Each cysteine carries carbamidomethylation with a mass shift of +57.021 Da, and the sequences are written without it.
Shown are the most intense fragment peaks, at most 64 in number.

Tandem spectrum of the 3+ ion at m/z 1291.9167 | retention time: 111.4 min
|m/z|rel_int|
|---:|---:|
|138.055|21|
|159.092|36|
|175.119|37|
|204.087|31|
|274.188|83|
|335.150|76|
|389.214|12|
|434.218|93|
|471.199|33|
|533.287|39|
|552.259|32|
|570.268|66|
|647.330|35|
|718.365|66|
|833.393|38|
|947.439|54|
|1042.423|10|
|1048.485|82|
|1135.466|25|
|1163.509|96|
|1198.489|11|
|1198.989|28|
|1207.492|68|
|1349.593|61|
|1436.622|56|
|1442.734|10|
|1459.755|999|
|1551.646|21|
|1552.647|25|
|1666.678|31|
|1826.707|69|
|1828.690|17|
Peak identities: 175.119: y1 +R, 335.150: y2 +C, 434.218: y3 +V, 533.287: y4 +V, 647.330: y5 +N, 718.365: y6 +A, 833.393: y7 +D, 947.439: y8 +N, 1048.485: y9 +T, 1163.509: y10 +D, 1349.593: y11 +W, 1436.622: y12 +S, 1551.646: y13 +D, 1666.678: y14 +D, 1826.707: y15 +C, 1042.423: y18^2+ +GTV, 1135.466: y19^2+ +W, 1207.492: y21^2+ +GS, 1198.489: y21-H2O^2+, 1198.989: y21-NH3^2+, 1442.734: b11-H2O, 159.092: imm. W, 1552.647: y13 iso1
Sequences that fit:
1. [Carbamyl]-RCQGRVEVLYRGSWGTVCDDSWDTNDANVVCR | 99%
Precursor mass error: +3.0 ppm; Explained intensity: 45%; Protein: Scavenger receptor cysteine-rich domain-containing protein DMBT1 (DMBT1, Q9UGM3); Neutral mass: 3872.728 Da; Stretches of unproven order: R1-R11, G12-S13, G15-V17

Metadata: The sample was taken from Homo sapiens. Experimental condition: material: stimulated saliva; extract: LysC and trypsin digest; method: nano-LC C18 reversed phase, Q Exactive HF, top12 DDA HCD. Peptides were fragmented with HCD.